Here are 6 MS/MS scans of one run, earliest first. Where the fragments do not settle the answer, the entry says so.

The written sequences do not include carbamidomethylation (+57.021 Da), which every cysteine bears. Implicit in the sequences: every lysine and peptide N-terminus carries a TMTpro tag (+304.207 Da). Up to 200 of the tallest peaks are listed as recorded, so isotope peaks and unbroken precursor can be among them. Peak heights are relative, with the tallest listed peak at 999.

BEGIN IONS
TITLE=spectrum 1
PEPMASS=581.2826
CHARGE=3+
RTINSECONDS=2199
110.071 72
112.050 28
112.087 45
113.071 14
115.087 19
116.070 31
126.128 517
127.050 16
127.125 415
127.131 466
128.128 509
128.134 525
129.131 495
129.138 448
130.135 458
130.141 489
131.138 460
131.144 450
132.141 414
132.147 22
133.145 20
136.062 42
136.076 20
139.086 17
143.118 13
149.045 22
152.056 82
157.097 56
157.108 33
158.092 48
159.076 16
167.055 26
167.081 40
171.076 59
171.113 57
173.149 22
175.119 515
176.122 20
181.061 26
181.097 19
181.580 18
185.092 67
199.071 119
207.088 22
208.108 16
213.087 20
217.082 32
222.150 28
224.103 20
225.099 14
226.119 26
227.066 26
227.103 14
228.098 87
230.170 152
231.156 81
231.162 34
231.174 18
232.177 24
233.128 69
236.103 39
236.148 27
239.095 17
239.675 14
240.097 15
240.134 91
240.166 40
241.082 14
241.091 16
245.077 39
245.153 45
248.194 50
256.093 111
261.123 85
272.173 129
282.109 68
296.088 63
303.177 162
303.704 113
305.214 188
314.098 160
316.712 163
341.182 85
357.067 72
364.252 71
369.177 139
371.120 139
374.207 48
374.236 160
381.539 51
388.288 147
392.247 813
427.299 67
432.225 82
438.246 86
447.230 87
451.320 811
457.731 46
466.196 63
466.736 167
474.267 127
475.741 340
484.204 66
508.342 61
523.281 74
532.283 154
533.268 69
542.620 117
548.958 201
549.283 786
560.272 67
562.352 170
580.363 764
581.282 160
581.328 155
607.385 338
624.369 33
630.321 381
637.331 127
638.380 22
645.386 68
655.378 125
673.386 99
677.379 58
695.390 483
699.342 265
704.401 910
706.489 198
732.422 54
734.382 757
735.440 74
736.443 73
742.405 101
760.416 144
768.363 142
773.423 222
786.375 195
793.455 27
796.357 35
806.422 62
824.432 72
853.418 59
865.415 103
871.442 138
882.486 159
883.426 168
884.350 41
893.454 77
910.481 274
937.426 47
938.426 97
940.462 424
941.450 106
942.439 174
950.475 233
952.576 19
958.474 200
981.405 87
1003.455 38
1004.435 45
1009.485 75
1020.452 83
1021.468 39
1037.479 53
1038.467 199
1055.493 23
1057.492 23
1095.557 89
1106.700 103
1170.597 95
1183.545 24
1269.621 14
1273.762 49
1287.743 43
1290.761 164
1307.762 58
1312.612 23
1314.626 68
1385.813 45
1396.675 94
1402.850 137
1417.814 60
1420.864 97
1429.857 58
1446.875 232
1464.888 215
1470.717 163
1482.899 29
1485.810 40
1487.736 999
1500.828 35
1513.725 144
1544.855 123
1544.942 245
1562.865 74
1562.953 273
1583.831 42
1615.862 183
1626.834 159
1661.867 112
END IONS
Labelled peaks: 175.119 is y1, 303.177 is y2, 432.225 is y3, 533.268 is y4, 630.321 is y5, 884.350 is y7, 981.405 is y8, 392.247 is b1, 673.386 is b4, 760.416 is b5, 157.108 is y1-H2O, 158.092 is y1-NH3, 699.342 is y6-H3PO4, 786.375 is y7-H3PO4, 883.426 is y8-H3PO4, 1057.492 is y10-H3PO4, 655.378 is b4-H2O, 742.405 is b5-H2O, 364.252 is a1, 645.386 is a4, 732.422 is a5, 112.087 is imm(R-NH3), 305.214 is cleaved tag, 126.128 is reporter ion, 127.125 is reporter ion, 127.131 is reporter ion, 128.128 is reporter ion, 128.134 is reporter ion, 129.131 is reporter ion, 129.138 is reporter ion, 130.135 is reporter ion, 130.141 is reporter ion, 131.138 is reporter ion, 131.144 is reporter ion, 132.141 is reporter ion, 132.147 is reporter ion, 133.145 is reporter ion, 176.122 is y1 M+1
Candidate: SPPSSPSS(ph)PTEQR picked at isotope +1
Conf.: 0.85
Next best: something else (0.15)
Elemental formula: C63[13C]7H115N18[15N]2O29P | Theoretical neutral mass: 1739.8052 Da | Neutral mass: 1740.826 Da (M+1 peak) | Order not fixed by the main ion series: P2-S4, S7-S8

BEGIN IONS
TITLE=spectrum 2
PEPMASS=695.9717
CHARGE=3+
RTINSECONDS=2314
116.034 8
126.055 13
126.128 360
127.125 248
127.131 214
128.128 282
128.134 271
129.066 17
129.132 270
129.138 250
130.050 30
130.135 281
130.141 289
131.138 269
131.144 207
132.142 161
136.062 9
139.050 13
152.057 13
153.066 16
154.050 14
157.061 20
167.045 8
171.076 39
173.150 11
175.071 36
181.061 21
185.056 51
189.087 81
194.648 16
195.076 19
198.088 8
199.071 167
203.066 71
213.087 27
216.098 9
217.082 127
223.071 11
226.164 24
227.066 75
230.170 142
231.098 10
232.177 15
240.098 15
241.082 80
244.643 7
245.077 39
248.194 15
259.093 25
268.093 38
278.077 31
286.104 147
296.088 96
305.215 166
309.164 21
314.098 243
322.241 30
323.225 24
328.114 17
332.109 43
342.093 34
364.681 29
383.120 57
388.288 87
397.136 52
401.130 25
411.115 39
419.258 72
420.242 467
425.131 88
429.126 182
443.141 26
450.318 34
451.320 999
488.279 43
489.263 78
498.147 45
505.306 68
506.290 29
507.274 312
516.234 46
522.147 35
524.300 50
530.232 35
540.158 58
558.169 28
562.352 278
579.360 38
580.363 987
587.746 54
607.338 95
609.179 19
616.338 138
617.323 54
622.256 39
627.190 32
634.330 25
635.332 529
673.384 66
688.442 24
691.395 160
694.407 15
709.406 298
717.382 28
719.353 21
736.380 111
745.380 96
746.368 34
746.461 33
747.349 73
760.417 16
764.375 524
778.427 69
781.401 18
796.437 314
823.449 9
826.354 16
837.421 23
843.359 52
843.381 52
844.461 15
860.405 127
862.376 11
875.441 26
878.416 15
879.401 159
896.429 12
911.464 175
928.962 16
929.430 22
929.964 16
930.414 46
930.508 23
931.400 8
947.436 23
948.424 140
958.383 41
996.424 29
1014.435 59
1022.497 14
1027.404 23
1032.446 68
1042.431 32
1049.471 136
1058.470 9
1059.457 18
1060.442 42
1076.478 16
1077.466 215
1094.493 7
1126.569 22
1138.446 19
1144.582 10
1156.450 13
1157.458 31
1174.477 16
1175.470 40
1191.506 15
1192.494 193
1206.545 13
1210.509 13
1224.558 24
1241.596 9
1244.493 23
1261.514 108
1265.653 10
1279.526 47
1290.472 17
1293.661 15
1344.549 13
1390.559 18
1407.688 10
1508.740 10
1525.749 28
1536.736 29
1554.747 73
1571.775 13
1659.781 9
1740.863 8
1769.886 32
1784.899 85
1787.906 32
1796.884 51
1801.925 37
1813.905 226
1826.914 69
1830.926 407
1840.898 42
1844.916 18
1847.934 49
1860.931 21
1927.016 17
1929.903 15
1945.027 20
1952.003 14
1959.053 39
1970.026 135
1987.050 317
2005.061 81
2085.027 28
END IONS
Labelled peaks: 451.320 is y1, 226.164 is y1^2+, 580.363 is y2, 709.406 is y3, 796.437 is y4, 911.464 is y5, 420.242 is b1, 1290.472 is b8, 562.352 is y2-H2O, 691.395 is y3-H2O, 778.427 is y4-H2O, 1022.497 is y6-H2O, 1224.558 is y8-H2O, 489.263 is b2-H3PO4, 617.323 is b3-H3PO4, 746.368 is b4-H3PO4, 948.424 is b6-H3PO4, 1077.466 is b7-H3PO4, 1192.494 is b8-H3PO4, 1279.526 is b9-H3PO4, 314.098 is int EDS-H2O, 332.109 is int EDS, 305.215 is cleaved tag, 126.128 is reporter ion, 127.125 is reporter ion, 127.131 is reporter ion, 128.128 is reporter ion, 128.134 is reporter ion, 129.132 is reporter ion, 129.138 is reporter ion, 130.135 is reporter ion, 130.141 is reporter ion, 131.138 is reporter ion, 131.144 is reporter ion, 132.142 is reporter ion
Candidate: N(deam)S(ph)QEDSEDSEEK
Conf.: 0.70
Next best: NS(ph)Q(deam)EDSEDSEEK (0.15); something else (0.15)
Neutral mass: 2084.893 Da

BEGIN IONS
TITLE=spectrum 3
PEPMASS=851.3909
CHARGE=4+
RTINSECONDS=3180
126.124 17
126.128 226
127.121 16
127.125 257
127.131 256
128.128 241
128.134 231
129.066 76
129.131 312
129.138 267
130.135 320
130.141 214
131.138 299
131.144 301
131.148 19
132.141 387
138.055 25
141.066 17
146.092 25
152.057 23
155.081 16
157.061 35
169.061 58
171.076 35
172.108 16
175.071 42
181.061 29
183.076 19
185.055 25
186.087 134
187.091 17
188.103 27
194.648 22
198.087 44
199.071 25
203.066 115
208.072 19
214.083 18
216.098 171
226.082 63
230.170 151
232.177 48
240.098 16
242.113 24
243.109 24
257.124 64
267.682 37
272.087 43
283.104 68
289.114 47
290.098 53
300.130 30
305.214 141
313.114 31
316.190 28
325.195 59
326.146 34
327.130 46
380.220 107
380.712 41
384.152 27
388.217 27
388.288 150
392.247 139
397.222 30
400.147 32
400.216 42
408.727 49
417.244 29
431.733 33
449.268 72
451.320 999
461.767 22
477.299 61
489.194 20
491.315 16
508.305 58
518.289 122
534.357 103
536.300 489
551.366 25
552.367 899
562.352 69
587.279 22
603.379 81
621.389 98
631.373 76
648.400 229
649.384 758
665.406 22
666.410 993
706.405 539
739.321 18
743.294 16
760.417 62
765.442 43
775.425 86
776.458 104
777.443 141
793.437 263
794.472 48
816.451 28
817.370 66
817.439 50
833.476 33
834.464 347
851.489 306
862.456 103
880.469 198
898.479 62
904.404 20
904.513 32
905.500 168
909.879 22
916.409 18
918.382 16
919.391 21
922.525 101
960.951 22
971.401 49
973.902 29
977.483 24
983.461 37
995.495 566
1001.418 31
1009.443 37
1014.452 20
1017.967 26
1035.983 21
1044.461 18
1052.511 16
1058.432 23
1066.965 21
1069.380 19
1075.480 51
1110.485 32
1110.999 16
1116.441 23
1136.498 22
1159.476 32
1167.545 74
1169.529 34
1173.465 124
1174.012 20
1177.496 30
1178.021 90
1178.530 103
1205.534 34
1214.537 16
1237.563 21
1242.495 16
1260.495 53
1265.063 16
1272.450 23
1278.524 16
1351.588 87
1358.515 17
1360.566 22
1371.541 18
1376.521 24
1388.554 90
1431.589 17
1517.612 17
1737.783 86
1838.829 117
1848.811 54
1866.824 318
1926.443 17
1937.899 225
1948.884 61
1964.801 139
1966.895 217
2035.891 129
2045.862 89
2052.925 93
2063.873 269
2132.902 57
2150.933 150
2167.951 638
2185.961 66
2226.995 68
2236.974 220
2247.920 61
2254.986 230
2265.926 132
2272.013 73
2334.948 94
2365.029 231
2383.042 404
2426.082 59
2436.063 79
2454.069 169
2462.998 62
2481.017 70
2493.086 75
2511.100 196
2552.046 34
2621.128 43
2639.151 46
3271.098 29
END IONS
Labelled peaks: 451.320 is y1, 552.367 is y2, 666.410 is y3, 794.472 is y4, 922.525 is y6, 461.767 is y6^2+, 862.456 is y13^2+, 739.321 is y25^4+, 392.247 is b1, 449.268 is b2, 536.300 is b3, 649.384 is b4, 706.405 is b5, 793.437 is b6, 880.469 is b7, 995.495 is b8, 1052.511 is b9, 1167.545 is b10, 918.382 is b15^2+, 1964.801 is b16, 2063.873 is b17, 2265.926 is b19, 2481.017 is b21, 2552.046 is b22, 534.357 is y2-H2O, 267.682 is y2-H2O^2+, 648.400 is y3-H2O, 325.195 is y3-NH3^2+, 776.458 is y4-H2O, 777.443 is y4-NH3, 833.476 is y5-H2O, 834.464 is y5-NH3, 417.244 is y5-H2O^2+, 904.513 is y6-H2O, 905.500 is y6-NH3, 518.289 is b3-H2O, 631.373 is b4-H2O, 775.425 is b6-H2O, 1351.588 is b12-H3PO4, 1737.783 is b15-H3PO4, 909.879 is b15-NH3^2+, 1866.824 is b16-H3PO4, 973.902 is b16-H2O^2+, 2045.862 is b17-H2O, 2052.925 is b18-H3PO4, 2132.902 is b18-H2O, 2167.951 is b19-H3PO4, 2247.920 is b19-H2O, 2254.986 is b20-H3PO4, 2334.948 is b20-H2O, 2383.042 is b21-H3PO4, 2462.998 is b21-H2O, 2454.069 is b22-H3PO4, 2511.100 is b23-H3PO4, 2639.151 is b24-H3PO4, 1360.566 is b24-NH3^2+, 508.305 is a3, 621.389 is a4, 765.442 is a6, 129.066 is int AG, 157.061 is int SS-H2O, 175.071 is int SS, 185.055 is int SN(deam)-H2O, 186.087 is int GQ, 188.103 is int SQ-CO, 198.087 is int SQ-H2O, 203.066 is int SN(deam), 216.098 is int SQ, 243.109 is int QN, 257.124 is int QAG, 272.087 is int SSN(deam)-H2O, 290.098 is int SSN(deam), 300.130 is int GQN, 305.214 is cleaved tag, 126.124 is reporter ion, 126.128 is reporter ion, 127.121 is reporter ion, 127.125 is reporter ion, 127.131 is reporter ion, 128.128 is reporter ion, 128.134 is reporter ion, 129.131 is reporter ion, 129.138 is reporter ion, 130.135 is reporter ion, 130.141 is reporter ion, 131.138 is reporter ion, 131.144 is reporter ion, 131.148 is reporter ion, 132.141 is reporter ion, 187.091 is int GQ M+1
Candidate: SGSLGSSN(deam)GDS(ph)DTEREVSDSQAGQNTK
Conf.: 0.90
Elemental formula: C119[13C]14H219N36[15N]4O61P | Theoretical neutral mass: 3401.5353 Da | Mass error: -0.2 ppm | Neutral mass: 3401.534 Da | Order not fixed by the main ion series: S11-E14, S18-D19, S20-Q21

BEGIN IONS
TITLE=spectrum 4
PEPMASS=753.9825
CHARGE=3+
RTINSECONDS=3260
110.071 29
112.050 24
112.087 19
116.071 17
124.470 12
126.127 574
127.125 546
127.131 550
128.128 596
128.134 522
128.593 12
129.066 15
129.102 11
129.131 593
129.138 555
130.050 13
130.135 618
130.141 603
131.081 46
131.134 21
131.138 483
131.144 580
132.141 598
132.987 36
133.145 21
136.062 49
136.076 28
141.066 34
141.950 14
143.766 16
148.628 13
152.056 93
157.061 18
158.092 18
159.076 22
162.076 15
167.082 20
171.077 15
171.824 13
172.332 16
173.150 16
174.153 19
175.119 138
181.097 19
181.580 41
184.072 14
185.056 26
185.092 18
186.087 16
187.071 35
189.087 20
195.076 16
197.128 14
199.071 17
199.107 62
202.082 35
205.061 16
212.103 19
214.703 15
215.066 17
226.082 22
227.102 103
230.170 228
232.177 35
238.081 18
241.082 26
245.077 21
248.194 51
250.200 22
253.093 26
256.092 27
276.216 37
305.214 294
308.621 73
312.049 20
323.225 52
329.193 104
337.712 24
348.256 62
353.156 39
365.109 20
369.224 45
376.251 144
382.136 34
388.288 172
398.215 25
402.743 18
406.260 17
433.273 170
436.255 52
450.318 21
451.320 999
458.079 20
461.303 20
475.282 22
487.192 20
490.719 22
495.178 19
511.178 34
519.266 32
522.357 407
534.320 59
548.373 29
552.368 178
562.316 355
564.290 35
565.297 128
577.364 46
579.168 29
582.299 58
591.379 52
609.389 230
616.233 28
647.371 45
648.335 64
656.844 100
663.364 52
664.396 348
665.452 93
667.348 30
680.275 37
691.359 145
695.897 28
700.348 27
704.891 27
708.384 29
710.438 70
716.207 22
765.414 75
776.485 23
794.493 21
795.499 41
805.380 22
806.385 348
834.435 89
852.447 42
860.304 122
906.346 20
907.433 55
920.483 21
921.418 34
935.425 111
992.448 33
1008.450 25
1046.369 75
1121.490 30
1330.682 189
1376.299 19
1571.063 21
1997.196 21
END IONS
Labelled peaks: 175.119 is y1, 329.193 is y3, 680.275 is y6, 436.255 is b1, 565.297 is b2, 765.414 is b4, 852.447 is b5, 158.092 is y1-NH3, 398.215 is y4-H3PO4, 582.299 is y6-H3PO4, 648.335 is b3-H2O, 834.435 is b5-H2O, 112.087 is imm(R-NH3), 305.214 is cleaved tag, 126.127 is reporter ion, 127.125 is reporter ion, 127.131 is reporter ion, 128.128 is reporter ion, 128.134 is reporter ion, 129.131 is reporter ion, 129.138 is reporter ion, 130.135 is reporter ion, 130.141 is reporter ion, 131.134 is reporter ion, 131.138 is reporter ion, 131.144 is reporter ion, 132.141 is reporter ion, 133.145 is reporter ion
Candidate: METVSNASSSS(ph)NPSS(ph)PGR picked at isotope +1
Conf.: 0.25
Next best: METVSNASSS(ph)SNPSS(ph)PGR picked at isotope +1 (0.20); METVSNASS(ph)SSNPSS(ph)PGR picked at isotope +1 (0.15); METVSNAS(ph)SSSNPSS(ph)PGR picked at isotope +1 (0.15); something else (0.25)
Neutral mass: 2258.926 Da (M+1 peak)

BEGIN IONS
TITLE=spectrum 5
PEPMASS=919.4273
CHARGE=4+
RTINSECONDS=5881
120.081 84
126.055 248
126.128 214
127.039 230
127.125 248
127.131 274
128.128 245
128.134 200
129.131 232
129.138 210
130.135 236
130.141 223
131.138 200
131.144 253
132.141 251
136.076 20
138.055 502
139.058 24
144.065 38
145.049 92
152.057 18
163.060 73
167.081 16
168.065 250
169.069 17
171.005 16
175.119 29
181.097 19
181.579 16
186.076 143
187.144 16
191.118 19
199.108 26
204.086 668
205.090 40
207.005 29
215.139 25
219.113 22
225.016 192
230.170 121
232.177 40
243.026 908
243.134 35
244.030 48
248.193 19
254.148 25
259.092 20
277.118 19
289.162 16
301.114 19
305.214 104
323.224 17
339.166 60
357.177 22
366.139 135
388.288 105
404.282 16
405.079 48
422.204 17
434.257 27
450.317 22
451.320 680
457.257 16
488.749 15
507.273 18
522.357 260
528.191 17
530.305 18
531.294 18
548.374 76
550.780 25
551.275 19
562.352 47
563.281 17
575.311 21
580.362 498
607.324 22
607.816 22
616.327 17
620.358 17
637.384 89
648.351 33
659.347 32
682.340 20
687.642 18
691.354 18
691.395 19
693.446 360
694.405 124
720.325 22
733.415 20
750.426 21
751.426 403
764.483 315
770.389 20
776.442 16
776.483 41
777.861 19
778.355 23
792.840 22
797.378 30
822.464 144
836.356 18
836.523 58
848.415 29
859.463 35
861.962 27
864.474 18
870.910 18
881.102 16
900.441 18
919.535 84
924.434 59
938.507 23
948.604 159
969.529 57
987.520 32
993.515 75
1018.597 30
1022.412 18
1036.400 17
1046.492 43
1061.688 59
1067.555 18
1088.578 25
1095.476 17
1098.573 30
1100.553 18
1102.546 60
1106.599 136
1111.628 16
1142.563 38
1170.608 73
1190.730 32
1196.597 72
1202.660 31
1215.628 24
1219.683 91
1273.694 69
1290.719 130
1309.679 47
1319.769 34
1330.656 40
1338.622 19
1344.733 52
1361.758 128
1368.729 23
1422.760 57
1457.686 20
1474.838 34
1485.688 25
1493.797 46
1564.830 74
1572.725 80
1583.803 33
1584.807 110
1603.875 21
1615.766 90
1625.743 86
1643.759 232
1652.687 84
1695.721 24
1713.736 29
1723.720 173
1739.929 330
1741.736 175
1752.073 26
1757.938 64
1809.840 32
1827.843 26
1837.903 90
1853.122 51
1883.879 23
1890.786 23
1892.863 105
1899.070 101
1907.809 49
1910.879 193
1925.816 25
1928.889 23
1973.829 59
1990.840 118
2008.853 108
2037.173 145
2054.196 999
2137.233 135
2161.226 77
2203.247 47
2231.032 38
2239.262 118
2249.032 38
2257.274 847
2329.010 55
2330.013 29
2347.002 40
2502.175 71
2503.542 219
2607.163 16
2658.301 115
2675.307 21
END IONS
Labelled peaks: 451.320 is y1, 522.357 is y2, 637.384 is y3, 694.405 is y4, 751.426 is y5, 822.464 is y6, 969.529 is y7, 1098.573 is y8, 1022.412 is b6, 1741.736 is b12, 620.358 is y3-NH3, 733.415 is y5-H2O, 575.311 is b3-H3PO4, 924.434 is b6-H3PO4, 1338.622 is b9-H3PO4, 1485.688 is b10-H3PO4, 1572.725 is b11-H3PO4, 1652.687 is b11-H2O, 1643.759 is b12-H3PO4, 1723.720 is b12-H2O, 870.910 is b13-H3PO4^2+, 1907.809 is b14-H3PO4, 2008.853 is b15-H3PO4, 2607.163 is b21-H3PO4, 1713.736 is a12, 301.114 is int AGGD, 357.177 is int TPTG, 120.081 is imm(F), 305.214 is cleaved tag, 126.128 is reporter ion, 127.125 is reporter ion, 127.131 is reporter ion, 128.128 is reporter ion, 128.134 is reporter ion, 129.131 is reporter ion, 129.138 is reporter ion, 130.135 is reporter ion, 130.141 is reporter ion, 131.138 is reporter ion, 131.144 is reporter ion, 132.141 is reporter ion
Candidate: SNS(ph)FSDEREFSAPS(ph)TPTGTLEFAGGDAK picked at isotope +1
Conf.: 0.25
Next best: SNSFS(ph)DEREFSAPS(ph)TPTGTLEFAGGDAK picked at isotope +1 (0.15); SNS(ph)FSDEREFSAPST(ph)PTGTLEFAGGDAK picked at isotope +1 (0.15); S(ph)NSFSDEREFSAPS(ph)TPTGTLEFAGGDAK picked at isotope +1 (0.10); something else (0.35)
Neutral mass: 3673.680 Da (M+1 peak)

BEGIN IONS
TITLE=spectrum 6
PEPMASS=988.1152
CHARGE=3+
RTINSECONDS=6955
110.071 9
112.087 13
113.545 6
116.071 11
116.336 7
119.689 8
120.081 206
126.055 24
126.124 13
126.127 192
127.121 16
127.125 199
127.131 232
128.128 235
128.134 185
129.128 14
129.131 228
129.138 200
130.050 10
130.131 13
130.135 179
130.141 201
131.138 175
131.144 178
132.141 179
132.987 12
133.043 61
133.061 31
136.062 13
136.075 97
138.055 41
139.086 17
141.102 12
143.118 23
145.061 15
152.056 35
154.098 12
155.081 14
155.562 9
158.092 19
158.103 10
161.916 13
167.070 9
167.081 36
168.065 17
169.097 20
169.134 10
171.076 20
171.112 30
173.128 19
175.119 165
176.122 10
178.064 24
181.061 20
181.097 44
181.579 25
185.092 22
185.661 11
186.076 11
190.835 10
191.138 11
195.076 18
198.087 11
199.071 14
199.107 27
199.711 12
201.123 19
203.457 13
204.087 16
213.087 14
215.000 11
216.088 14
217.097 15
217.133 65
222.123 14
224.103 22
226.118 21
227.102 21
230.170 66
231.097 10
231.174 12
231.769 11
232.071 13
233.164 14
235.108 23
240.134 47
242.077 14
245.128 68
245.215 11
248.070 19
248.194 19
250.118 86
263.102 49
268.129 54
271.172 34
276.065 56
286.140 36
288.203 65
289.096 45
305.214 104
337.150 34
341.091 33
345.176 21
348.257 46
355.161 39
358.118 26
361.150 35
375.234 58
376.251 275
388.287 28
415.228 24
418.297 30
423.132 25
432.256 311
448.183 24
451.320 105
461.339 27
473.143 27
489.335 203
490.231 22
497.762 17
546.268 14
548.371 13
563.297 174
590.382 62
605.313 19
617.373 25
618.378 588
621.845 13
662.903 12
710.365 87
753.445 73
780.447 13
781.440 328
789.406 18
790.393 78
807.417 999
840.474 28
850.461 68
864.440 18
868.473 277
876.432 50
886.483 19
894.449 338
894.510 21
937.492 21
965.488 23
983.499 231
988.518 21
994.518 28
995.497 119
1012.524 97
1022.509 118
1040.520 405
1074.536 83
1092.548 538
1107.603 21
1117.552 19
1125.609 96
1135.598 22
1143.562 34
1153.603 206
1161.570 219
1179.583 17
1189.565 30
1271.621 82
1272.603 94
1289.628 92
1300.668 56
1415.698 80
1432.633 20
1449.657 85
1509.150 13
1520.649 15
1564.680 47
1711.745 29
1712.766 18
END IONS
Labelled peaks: 175.119 is y1, 288.203 is y2, 375.234 is y3, 432.256 is y4, 563.297 is y5, 710.365 is y6, 807.417 is y7, 894.449 is y8, 995.497 is y9, 1092.548 is y10, 376.251 is b1, 489.335 is b2, 618.378 is b3, 781.440 is b4, 868.473 is b5, 158.092 is y1-NH3, 415.228 is y4-NH3, 546.268 is y5-NH3, 789.406 is y7-H2O, 790.393 is y7-NH3, 876.432 is y8-H2O, 1074.536 is y10-H2O, 1161.570 is y11-H3PO4, 1289.628 is y12-H3PO4, 1449.657 is y13-H3PO4, 1564.680 is y14-H3PO4, 1711.745 is y15-H3PO4, 850.461 is b5-H2O, 965.488 is b6-NH3, 1022.509 is b7-NH3, 1135.598 is b8-NH3, 348.257 is a1, 461.339 is a2, 590.382 is a3, 753.445 is a4, 840.474 is a5, 143.118 is int GI-CO, 145.061 is int GS, 167.081 is int SP-H2O, 171.112 is int GI, 173.128 is int SL-CO, 181.097 is int PT-H2O, 185.092 is int SP, 199.107 is int PT, 201.123 is int SL, 217.133 is int PF-CO, 235.108 is int FD-CO, 245.128 is int PF, 248.070 is int DC-CO, 263.102 is int FD, 268.129 is int PTS-H2O, 276.065 is int DC, 286.140 is int PTS, 289.096 is int CQ, 423.132 is int FDC, 112.087 is imm(R-NH3), 120.081 is imm(F), 133.043 is imm(C(cam)), 136.075 is imm(Y), 305.214 is cleaved tag, 126.124 is reporter ion, 126.127 is reporter ion, 127.121 is reporter ion, 127.125 is reporter ion, 127.131 is reporter ion, 128.128 is reporter ion, 128.134 is reporter ion, 129.128 is reporter ion, 129.131 is reporter ion, 129.138 is reporter ion, 130.131 is reporter ion, 130.135 is reporter ion, 130.141 is reporter ion, 131.138 is reporter ion, 131.144 is reporter ion, 132.141 is reporter ion, 176.122 is y1 M+1
Candidate: ALEYSNGIFDCQS(ph)PTSPFMGSLR picked at isotope +1
Conf.: 0.80
Next best: ALEYS(ph)N(deam)GIFDCQSPTSPFMGSLR (0.05)
Neutral mass: 2961.324 Da (M+1 peak)

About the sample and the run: Species: Mus musculus. The study asks whether the phosphatases Phlpp1 and Phlpp2 regulate endochondral ossification and how their loss changes chondrocyte signaling. Chondrocytes from wild type, Phlpp1-/-, Phlpp2-/- and Phlpp1/2 double knockout mice were profiled by TMTpro-multiplexed total and phospho-proteomics, alongside transcriptomics. Experimental condition: material: chondrocytes; extract: phosphopeptide enriched (Fe-NTA); fraction: 10. Proteins were digested with trypsin. Spectrometer: Orbitrap Fusion Lumos.